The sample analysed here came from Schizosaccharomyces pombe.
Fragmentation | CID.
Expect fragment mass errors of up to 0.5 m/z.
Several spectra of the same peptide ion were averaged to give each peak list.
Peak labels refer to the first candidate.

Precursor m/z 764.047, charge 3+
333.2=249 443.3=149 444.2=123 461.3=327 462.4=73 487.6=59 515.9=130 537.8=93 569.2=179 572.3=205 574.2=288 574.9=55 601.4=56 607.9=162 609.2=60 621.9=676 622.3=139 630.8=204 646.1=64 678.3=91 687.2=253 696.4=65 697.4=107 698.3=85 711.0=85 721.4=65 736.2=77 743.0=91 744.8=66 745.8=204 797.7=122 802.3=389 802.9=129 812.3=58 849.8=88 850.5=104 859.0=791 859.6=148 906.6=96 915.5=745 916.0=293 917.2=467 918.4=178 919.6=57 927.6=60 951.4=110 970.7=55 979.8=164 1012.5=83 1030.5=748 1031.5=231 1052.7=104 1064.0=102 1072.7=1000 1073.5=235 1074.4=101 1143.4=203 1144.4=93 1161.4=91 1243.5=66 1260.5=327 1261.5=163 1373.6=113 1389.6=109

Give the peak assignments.
- y2 +WK, 333.2
- y3 +Q, 461.3
- y4 +L, 574.2
- y6 +DL, 802.3
- y7 +D, 917.2
- y8 +I, 1030.5
- y8²⁺, 515.9
- y10²⁺ +SV, 609.2
- y13²⁺ +DDM(ox), 797.7
- b6, 569.2
- b7 +Q, 697.4
- b8 +D, 812.3
- b10²⁺ +DM(ox), 537.8
- b11 +S, 1161.4
- b12 +V, 1260.5
- b12²⁺, 630.8
- b13 +I, 1373.6
- b14²⁺ +D, 744.8
- b16²⁺ +DL, 859.0
- b17²⁺ +L, 915.5
- b18²⁺ +Q, 979.8
- b19²⁺ +W, 1072.7
- b11-H2O, 1143.4
- b11-H2O²⁺, 572.3
- b12-NH3, 1243.5
- b12-H2O²⁺, 621.9
- b13-H2O²⁺, 678.3
- b16-H2O²⁺, 849.8
- b17-H2O²⁺, 906.6
- y5 or b13²⁺, 687.2
- y3+i, 462.4
- y8+i, 1031.5
- b11-H2O+i, 1144.4
- b12+i, 1261.5

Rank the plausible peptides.
* APVSTIQDDM(ox)SVIDDLLQWK - 99%